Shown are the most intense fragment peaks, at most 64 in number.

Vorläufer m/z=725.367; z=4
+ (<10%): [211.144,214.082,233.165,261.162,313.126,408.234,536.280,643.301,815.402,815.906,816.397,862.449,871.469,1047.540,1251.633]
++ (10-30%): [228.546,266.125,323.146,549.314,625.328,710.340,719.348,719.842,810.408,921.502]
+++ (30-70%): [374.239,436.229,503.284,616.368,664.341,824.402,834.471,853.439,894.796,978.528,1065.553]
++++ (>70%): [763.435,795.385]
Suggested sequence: AGHGLLDMPSDKQSPLWSGSAFIEGGLK, probability 0.99
Modified residues: none
Molecular formula: C129H200N34O40S
Monoisotopic mass: 2897.4382 Da
Intensity explained: 79%
Backbone bonds with an ion: 16 of 27
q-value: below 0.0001
Protein match: Peptidase, M16 family (CCNA_02721, A0A0H3CCX1)
Residues: 587-614
Species: Caulobacter vibrioides
Order not fixed by the main ion series: A1-H3, P9-S14, P15-L16, G25-K28
Explained peaks:
374.239 y4
503.284 y5
616.368 y6
763.435 y7
834.471 y8
921.502 y9
978.528 y10
1065.553 y11
1251.633 y12
266.125 b3
323.146 b4
436.229 b5
549.314 b6
664.341 b7
795.385 b8
719.348 b14(2+)
824.402 b16(2+)
1047.540 y11-H2O
710.340 b14-H2O(2+)
815.402 b16-H2O(2+)
815.906 b16-NH3(2+)
408.234 a5
211.144 int PL
643.301 int PSDKQS

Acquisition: Species of origin: Caulobacter vibrioides. Sample details: strain: NA1000 derivative; material: cells; extract: anti-FLAG co-immunoprecipitation after formaldehyde crosslinking. The sample was digested using trypsin. Recorded with HCD fragmentation (instrument: Q Exactive Plus).